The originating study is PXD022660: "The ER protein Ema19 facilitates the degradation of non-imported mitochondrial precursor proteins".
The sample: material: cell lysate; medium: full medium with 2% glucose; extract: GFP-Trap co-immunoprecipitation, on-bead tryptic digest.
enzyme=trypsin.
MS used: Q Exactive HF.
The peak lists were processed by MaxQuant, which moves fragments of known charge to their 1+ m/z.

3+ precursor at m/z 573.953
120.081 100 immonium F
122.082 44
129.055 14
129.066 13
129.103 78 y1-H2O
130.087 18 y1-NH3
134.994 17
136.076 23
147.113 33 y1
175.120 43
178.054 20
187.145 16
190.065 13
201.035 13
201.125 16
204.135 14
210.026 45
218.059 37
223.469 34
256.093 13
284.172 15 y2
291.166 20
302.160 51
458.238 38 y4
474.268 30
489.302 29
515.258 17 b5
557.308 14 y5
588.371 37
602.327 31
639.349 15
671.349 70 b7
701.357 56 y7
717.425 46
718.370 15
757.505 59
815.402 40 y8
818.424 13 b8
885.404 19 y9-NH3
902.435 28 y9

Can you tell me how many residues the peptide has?
17 residues.

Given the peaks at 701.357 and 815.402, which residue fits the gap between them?
The two peaks differ by 114.045; this matches asparagine (N), residue mass 114.043.

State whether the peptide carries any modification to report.
The answer is no.

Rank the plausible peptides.
KNNASVGFSNGSVSSHK [0.99]

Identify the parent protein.
Serine/threonine-protein kinase PTK2/STK2 (PTK2, P47116, Saccharomyces cerevisiae), residues 87 to 103.

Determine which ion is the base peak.
Ion: immonium F. m/z: 120.081. Corresponds to the immonium ion of phenylalanine.

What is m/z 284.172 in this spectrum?
That peak, m/z 284.172, is y2: the last 2 residues (HK), charge 1+.

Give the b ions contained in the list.
b5, b7 and b8.